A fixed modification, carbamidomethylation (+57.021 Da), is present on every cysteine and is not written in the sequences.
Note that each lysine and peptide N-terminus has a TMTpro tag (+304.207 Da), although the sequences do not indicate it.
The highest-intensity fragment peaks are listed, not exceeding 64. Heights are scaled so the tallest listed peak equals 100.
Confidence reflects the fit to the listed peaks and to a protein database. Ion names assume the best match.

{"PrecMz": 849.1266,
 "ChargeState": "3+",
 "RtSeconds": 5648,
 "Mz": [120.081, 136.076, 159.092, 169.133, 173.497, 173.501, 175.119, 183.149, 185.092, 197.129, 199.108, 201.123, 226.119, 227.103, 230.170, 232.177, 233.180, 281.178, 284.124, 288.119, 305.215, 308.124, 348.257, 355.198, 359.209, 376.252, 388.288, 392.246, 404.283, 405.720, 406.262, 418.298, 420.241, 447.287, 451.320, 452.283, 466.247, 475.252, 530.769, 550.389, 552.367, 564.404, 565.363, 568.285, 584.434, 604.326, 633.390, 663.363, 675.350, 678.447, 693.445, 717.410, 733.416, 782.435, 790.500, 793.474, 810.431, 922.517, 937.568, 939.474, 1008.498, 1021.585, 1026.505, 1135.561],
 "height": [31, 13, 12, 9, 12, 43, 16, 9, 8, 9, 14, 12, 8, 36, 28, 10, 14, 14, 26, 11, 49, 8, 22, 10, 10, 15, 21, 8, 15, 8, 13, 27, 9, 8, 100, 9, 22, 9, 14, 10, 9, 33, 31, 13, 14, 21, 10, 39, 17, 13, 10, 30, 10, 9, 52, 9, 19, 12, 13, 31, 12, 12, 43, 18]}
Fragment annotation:
imm. F: 120.081
int. PEG: 284.124
int. ASE: 288.119
cleaved tag: 305.215
a1: 348.257
b1: 376.252
b2: 447.287
y1: 451.320
y2: 564.404
b4: 663.363
y3: 693.445
a5: 782.435
y4: 790.500
b5: 810.431
y5: 937.568
b6: 939.474
b7-18: 1008.498
b7: 1026.505
Peptide matches:
  AASEFESPEGVSLFPELK, probability 99%
Monoisotopic mass: 2544.3609 Da; Explained intensity: 43%; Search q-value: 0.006; From protein: Calsyntenin-1 (Clstn1, Q6Q0N0); Residues: 637-654; Taxon: Rattus norvegicus; Precursor neutral mass: 2544.358 Da

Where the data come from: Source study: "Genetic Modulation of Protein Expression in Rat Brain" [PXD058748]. Sample from Rattus norvegicus. For digestion, trypsin was used. Instrument: Orbitrap Fusion, HCD.